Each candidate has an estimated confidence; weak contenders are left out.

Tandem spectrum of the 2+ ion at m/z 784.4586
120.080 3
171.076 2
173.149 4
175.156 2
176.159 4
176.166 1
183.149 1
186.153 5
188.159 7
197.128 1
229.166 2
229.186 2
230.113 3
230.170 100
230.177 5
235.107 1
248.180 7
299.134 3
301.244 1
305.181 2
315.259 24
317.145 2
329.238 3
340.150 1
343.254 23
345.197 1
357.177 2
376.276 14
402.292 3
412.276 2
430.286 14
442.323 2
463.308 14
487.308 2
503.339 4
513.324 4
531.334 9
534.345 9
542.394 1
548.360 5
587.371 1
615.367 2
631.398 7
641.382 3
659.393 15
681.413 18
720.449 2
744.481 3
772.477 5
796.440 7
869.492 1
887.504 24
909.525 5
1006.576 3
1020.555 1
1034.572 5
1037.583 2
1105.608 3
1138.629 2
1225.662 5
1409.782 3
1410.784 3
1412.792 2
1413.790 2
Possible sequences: {"(tmt)-ISTQLDFASK(tmt)": "99%"}
Modified residues: a TMT 6/10/11-plex tag on the N-terminus and a TMT 6/10/11-plex tag on K10
Error: +0.2 ppm
Bonds covered: 9 of 9
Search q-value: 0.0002
Precursor neutral mass: 1566.903 Da
Order not fixed by the main ion series: none
Assignments:
120.080	F immonium
230.113	internal-TQ
230.170	intact tag
299.134	internal-STQ-H2O
315.259	a1
317.145	internal-STQ
343.254	b1
357.177	internal-QLD
376.276	y1
402.292	a2
412.276	b2-H2O
430.286	b2
463.308	y2
503.339	a3
513.324	b3-H2O
531.334	b3
534.345	y3
631.398	a4
641.382	b4-H2O
659.393	b4
681.413	y4
744.481	a5
772.477	b5
796.440	y5
869.492	b6-H2O
887.504	b6
909.525	y6
1006.576	a7
1020.555	y7-NH3
1034.572	b7
1037.583	y7
1105.608	b8
1138.629	y8
1225.662	y9

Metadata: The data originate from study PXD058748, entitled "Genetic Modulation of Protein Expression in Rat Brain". In terms of species, the sample is from Rattus norvegicus. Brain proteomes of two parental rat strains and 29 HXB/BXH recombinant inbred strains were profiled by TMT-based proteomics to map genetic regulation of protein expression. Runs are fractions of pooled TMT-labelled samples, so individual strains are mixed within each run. Recorded for this sample: material: whole brain. Digest: trypsin. The instrument was Orbitrap Fusion, and the fragmentation method was HCD.